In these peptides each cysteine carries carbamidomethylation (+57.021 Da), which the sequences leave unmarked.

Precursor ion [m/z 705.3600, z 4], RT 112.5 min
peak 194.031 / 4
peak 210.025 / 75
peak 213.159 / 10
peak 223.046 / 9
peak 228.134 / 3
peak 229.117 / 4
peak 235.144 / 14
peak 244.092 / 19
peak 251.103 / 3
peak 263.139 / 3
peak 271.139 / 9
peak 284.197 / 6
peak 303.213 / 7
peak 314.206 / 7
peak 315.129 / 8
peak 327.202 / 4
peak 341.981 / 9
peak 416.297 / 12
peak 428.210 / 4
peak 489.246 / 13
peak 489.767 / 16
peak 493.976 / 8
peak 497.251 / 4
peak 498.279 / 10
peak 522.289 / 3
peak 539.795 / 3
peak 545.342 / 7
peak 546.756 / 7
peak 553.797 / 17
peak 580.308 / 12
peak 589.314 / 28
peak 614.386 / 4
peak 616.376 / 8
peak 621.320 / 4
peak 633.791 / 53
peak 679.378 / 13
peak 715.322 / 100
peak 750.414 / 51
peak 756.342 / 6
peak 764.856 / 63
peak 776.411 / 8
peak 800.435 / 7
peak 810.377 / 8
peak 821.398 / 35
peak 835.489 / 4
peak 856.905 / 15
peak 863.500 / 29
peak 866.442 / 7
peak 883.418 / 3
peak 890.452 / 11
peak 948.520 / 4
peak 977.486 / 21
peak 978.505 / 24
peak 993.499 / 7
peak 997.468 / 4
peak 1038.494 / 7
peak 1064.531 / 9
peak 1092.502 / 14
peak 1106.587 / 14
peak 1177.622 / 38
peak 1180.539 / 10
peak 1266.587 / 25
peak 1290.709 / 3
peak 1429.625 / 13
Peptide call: LTLHDVAIDQALVYSSDSNCAELKR
Confidence in the match: almost certain, 99%
Modifications: only the fixed ones | Molecular formula: C120H196N34O42S | Precursor mass error: +5.0 ppm | Source protein: Protein F37C4.5 (F37C4.5, O44400) | Position in protein: 10-34 | Order taken from the database: L1-D5, K24-R25
Assignments: 213.159 (int LV), 229.117 (int ID), 235.144 (int VY-CO), 244.092 (int DQ), 251.103 (int YS), 263.139 (int VY), 284.197 (int VAI), 303.213 (y2), 315.129 (int DQA), 416.297 (y3), 489.246 (y8²⁺), 489.767 (b9²⁺), 545.342 (y4), 546.756 (y9²⁺), 553.797 (b10²⁺), 580.308 (b5), 589.314 (b11²⁺), 616.376 (y5), 633.791 (y11²⁺), 679.378 (b6), 715.322 (y12²⁺), 750.414 (b7), 756.342 (y13-NH3²⁺), 764.856 (y13²⁺), 776.411 (y6), 821.398 (y14²⁺), 856.905 (y15²⁺), 863.500 (b8), 890.452 (y7), 977.486 (y8), 1092.502 (y9), 1106.587 (b10), 1177.622 (b11), 1266.587 (y11), 1290.709 (b12), 1429.625 (y12)

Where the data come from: Species sampled: Caenorhabditis elegans. Sample conditions: material: whole worms; extract: tryptic digest of worm lysate. The peptides come from proteins digested with trypsin. Data were collected on Q Exactive.